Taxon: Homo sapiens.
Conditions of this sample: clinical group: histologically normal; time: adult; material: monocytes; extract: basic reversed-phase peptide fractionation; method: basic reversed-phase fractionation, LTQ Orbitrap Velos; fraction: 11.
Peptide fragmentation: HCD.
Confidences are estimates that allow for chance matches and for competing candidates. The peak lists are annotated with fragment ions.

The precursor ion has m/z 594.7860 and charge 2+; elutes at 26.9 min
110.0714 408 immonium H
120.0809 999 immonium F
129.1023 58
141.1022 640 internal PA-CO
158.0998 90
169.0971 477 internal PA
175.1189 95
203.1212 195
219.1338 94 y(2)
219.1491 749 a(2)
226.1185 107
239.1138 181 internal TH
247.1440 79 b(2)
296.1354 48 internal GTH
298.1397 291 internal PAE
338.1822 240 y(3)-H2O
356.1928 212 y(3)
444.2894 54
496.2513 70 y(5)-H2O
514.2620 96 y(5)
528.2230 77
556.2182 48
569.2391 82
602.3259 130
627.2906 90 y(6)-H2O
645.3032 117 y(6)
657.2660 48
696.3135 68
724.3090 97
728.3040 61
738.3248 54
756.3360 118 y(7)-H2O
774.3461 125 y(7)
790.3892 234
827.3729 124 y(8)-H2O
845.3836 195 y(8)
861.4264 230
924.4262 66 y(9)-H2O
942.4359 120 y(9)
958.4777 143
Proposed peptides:
1. FVPAEMGTHTV (confidence 0.99)
Chemical formula: C53H81N13O16S
Calculated mass: 1187.5645 Da
Explained intensity: 75%
Protein: Filamin-A (FLNA, P21333)
Protein positions: 2202-2212
Taxon: Homo sapiens
Observed mass: 1187.557 Da